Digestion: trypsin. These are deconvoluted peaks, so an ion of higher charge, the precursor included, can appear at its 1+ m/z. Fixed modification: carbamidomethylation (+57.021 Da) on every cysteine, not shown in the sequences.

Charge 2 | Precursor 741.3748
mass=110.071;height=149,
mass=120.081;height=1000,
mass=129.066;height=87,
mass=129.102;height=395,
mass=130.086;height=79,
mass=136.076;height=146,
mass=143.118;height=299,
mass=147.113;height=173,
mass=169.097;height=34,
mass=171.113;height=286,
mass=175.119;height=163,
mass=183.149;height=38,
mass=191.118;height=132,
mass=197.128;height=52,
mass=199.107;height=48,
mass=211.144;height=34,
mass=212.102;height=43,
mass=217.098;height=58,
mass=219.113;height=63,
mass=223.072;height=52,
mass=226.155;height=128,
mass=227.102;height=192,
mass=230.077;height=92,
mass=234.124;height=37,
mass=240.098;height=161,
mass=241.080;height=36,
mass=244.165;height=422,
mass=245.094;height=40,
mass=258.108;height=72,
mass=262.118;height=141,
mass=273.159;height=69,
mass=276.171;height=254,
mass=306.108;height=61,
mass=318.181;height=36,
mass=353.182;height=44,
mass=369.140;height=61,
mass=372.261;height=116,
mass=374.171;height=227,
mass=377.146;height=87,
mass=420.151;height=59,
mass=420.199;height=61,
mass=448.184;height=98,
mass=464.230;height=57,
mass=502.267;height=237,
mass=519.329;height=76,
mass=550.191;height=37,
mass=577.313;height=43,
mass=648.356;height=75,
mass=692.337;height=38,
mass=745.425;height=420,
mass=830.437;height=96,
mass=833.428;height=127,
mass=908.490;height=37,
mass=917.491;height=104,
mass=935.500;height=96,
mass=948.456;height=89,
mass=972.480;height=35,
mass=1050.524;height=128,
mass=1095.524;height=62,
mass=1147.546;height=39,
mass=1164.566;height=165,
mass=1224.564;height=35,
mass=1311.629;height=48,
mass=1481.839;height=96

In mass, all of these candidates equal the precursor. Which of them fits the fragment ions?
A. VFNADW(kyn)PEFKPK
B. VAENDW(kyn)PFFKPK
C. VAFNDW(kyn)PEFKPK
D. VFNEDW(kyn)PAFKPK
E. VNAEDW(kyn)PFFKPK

Answer: C

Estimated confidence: fairly high, 90%
Assignments: Imm-F 120.081 | y1-H2O 129.102 | y1-NH3 130.086 | a2 143.118 | y1 147.113 | b2 171.113 | int AF-CO 191.118 | int PE-CO 199.107 | int AF 219.113 | y2-H2O 226.155 | int PE 227.102 | int ND 230.077 | int FN-CO 234.124 | y2 244.165 | int FN 262.118 | int FK 276.171 | int DW(kyn) 306.108 | b3 318.181 | y3 372.261 | int PEF 374.171 | int FND 377.146 | int NDW(kyn) 420.151 | int AFND 448.184 | int PEFK 502.267 | y4 519.329 | y6 745.425 | y7-H2O 917.491 | y7 935.500 | y8 1050.524 | y9-NH3 1147.546 | y9 1164.566 | y10 1311.629